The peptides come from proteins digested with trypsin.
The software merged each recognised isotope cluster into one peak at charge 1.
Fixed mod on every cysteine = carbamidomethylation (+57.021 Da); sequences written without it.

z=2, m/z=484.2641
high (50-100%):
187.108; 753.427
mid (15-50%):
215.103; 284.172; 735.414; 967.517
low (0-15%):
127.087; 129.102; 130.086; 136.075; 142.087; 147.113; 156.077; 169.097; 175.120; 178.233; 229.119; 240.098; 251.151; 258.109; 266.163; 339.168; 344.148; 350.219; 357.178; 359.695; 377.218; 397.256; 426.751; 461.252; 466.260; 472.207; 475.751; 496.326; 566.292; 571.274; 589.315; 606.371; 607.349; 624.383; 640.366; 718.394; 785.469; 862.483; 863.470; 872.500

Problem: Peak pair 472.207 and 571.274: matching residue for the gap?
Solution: The separation is 99.067, consistent with valine (V) at residue mass 99.068.

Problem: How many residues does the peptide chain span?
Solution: 8 residues.

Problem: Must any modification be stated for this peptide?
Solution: Modifications to report: none.

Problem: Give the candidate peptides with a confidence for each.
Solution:
  DVEQVLHK - very high

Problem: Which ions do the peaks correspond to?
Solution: y1 (147.113); y2 (284.172); y3 (397.256); y4 (496.326); y5 (624.383); y6 (753.427); y6++ (377.218); y7++ (426.751); b2 (215.103); b3 (344.148); b4 (472.207); b5 (571.274); y1-H2O (129.102); y1-NH3 (130.086); y2-H2O (266.163); y6-H2O (735.414); a2 (187.108); precursor-NH3++ (475.751); precursor (967.517); int(VE) (229.119); int(EQ-H2O) (240.098); int(LH) (251.151); int(EQ) (258.109); int(VEQ-H2O) (339.168); int(VLH) (350.219); int(VEQ) (357.178)

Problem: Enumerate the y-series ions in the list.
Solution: y1, y2, y3, y4, y5, y6 and y7.